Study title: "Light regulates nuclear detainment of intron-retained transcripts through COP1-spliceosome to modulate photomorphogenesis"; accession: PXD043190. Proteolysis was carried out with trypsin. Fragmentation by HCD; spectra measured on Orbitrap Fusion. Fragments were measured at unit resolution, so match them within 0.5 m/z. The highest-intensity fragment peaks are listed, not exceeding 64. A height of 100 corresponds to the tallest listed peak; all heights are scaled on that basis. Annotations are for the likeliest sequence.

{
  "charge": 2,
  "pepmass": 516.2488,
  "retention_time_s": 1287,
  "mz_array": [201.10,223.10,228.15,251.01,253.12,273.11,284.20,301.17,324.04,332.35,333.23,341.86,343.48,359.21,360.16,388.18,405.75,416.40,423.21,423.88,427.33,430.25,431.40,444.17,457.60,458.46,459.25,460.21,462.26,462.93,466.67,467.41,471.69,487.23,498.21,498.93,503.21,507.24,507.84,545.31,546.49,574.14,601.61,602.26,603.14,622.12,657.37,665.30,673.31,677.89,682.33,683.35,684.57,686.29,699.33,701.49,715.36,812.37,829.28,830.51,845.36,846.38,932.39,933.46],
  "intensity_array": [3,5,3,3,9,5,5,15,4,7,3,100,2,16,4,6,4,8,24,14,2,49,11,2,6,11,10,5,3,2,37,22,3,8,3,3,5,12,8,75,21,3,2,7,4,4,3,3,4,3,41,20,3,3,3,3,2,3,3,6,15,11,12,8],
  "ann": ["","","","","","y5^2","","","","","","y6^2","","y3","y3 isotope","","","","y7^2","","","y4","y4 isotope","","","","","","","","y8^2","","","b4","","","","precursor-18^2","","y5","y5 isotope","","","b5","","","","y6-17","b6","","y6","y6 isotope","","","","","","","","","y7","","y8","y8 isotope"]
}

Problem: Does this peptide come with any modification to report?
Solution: The answer is no.

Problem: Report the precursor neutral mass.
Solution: 1030.483 Da, calculated as (m/z − 1.00728) × 2.

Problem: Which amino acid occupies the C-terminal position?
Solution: Arginine, written R.

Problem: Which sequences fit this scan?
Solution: VSYHDAPSR
Estimated probability: 99%

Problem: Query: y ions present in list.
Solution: y3, y4, y5, y6, y7 and y8.

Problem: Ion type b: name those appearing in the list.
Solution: b4, b5 and b6.

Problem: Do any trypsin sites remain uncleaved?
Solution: Missed cleavages: none.

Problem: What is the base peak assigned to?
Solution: m/z 341.86 corresponds to y6^2, i.e. the last 6 residues (HDAPSR), charge 2+.